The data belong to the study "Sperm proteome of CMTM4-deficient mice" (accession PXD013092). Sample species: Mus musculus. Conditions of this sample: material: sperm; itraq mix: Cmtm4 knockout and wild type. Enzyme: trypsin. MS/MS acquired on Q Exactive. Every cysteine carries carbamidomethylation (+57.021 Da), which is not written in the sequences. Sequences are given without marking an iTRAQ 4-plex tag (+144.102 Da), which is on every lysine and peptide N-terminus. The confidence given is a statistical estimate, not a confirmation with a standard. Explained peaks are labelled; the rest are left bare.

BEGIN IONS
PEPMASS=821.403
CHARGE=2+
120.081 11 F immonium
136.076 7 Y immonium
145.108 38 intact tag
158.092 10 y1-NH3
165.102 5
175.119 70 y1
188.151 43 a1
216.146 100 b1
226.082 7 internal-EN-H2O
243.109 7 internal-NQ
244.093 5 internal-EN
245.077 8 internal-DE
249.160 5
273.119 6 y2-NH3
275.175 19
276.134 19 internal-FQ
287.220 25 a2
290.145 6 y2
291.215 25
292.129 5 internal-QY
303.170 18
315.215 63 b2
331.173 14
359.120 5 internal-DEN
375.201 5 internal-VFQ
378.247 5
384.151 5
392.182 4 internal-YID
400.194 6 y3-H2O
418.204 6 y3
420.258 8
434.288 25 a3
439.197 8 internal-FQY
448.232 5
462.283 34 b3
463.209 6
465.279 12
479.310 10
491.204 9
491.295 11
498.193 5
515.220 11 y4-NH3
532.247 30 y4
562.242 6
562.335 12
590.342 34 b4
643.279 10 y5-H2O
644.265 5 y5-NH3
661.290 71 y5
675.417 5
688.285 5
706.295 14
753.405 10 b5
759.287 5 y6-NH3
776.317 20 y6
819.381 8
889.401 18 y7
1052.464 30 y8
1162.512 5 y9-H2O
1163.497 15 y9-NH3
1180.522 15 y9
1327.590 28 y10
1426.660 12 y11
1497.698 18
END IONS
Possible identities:
  AVFQYIDENQDR: secure, 99%
Mods: only the fixed ones
Monoisotopic mass: 1640.7916 Da
Share of listed intensity explained: 79%
Bond coverage: 11 of 11
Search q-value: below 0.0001
Source protein: Cytosolic non-specific dipeptidase (Cndp2, Q9D1A2)
Position in protein: 6-17
Organism: Mus musculus
Precursor neutral mass: 1640.791 Da
Residues the ladder does not order: none